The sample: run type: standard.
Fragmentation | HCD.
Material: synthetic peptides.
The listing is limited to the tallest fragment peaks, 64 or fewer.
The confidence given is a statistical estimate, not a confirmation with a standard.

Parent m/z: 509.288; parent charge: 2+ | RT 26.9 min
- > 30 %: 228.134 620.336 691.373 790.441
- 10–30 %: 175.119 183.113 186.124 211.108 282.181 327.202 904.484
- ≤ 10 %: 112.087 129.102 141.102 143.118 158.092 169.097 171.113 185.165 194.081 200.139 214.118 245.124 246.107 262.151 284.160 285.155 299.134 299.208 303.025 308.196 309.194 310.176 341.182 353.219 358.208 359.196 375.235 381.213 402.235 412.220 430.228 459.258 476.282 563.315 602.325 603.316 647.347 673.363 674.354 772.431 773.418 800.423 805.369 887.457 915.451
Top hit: LNVAGSTLSR
Conf.: 99%
Bonds covered: 9 of 9
Order not shown by the fragments: none
Marked peaks:
175.119,y1
262.151,y2
375.235,y3
476.282,y4
563.315,y5
620.336,y6
691.373,y7
790.441,y8
904.484,y9
228.134,b2
327.202,b3
158.092,y1-NH3
245.124,y2-NH3
358.208,y3-NH3
459.258,y4-NH3
602.325,y6-H2O
673.363,y7-H2O
772.431,y8-H2O
773.418,y8-NH3
887.457,y9-NH3
211.108,b2-NH3
309.194,b3-H2O
310.176,b3-NH3
381.213,b4-NH3
200.139,a2
299.208,a3
143.118,int VA-CO
171.113,int VA
186.124,int NV-CO
214.118,int NV
246.107,int GST
285.155,int NVA
112.087,imm R-NH3